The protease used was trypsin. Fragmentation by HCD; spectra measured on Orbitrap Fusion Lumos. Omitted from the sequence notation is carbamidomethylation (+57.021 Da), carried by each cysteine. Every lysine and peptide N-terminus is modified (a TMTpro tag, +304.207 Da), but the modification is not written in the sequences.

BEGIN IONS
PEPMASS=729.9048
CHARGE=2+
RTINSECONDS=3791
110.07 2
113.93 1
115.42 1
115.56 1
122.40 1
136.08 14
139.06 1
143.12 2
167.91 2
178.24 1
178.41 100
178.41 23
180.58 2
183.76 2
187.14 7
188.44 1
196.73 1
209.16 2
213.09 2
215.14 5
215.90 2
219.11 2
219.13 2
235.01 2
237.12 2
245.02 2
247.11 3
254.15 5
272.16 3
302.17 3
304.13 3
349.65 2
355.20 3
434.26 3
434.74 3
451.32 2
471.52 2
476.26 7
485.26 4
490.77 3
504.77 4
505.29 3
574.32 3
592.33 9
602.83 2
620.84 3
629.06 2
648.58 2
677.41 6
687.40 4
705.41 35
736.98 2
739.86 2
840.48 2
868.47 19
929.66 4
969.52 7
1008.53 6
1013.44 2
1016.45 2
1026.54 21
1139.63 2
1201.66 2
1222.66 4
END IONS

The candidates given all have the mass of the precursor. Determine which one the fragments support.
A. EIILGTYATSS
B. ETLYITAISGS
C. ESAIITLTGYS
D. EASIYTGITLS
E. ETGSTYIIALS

D fits best. b and y ions matched: 1 for A, 1 for B, 3 for C, 9 for D and 3 for E.

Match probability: 99%
Interpreted peaks: 705.41 = b4; 1026.54 = b7; 868.47 = b5; 136.08 = imm Y; 592.33 = b3; 969.52 = b6; 677.41 = a4; 1008.53 = b7-H2O; 254.15 = int. ASI-H2O; 687.40 = b4-H2O; 1222.66 = b9-H2O; 505.29 = b2; 272.16 = int. ASI; 302.17 = y3-H2O; 434.26 = b1; 574.32 = b3-H2O; 840.48 = a5; 1139.63 = b8; 219.13 = y2